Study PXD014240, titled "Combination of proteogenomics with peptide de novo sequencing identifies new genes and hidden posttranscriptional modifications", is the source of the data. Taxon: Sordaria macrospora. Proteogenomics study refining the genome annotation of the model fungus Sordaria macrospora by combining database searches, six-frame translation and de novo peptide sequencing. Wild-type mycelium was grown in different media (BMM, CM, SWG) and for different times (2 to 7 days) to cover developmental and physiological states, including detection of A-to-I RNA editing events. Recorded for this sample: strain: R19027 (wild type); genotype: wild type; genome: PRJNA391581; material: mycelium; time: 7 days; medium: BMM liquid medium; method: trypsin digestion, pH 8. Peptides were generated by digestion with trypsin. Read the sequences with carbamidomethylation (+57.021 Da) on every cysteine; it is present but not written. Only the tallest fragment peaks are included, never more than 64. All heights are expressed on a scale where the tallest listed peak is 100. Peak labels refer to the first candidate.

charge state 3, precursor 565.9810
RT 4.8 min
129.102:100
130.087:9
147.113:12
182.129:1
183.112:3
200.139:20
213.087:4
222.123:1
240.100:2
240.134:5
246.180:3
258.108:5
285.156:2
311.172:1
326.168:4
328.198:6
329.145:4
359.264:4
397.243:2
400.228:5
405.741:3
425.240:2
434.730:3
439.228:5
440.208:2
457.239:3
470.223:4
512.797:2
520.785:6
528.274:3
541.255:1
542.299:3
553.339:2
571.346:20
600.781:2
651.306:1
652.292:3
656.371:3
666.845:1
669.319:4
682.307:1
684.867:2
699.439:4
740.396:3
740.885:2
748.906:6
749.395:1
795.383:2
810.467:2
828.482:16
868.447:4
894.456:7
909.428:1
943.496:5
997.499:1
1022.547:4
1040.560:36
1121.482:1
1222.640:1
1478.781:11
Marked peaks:
mz,ion
147.113,y1
246.180,y2
359.264,y3
571.346,y5
699.439,y6
828.482,y7
943.496,y8
1040.560,y9
520.785,y9++
684.867,y12++
748.906,y13++
542.299,y14+++
200.139,b2
328.198,b3
457.239,b4
528.274,b5
656.371,b6
868.447,b8
434.730,b8++
997.499,b9
1222.640,b11
129.102,y1-H2O
130.087,y1-NH3
553.339,y5-H2O
810.467,y7-H2O
405.741,y7-H2O++
1022.547,y9-H2O
1478.781,y13-H2O
740.396,y13-NH3++
182.129,b2-H2O
183.112,b2-NH3
311.172,b3-NH3
439.228,b4-H2O
440.208,b4-NH3
213.087,internal-PN[Deamidated]
258.108,internal-QE
326.168,internal-PDL
329.145,internal-QEA
425.240,internal-PDLV
470.223,internal-KPN[Deamidated]E
682.307,internal-PN[Deamidated]EKPD
Candidate peptides:
* AKQEAKPN[Deamidated]EKPDLVK, very strong
Modified residues: deamidation on N8; Elemental formula: C74H126N20O25; Precursor mass error: +0.5 ppm; Bonds covered: 14 of 14; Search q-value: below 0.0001; Species: Sordaria macrospora; Residues the ladder does not order: none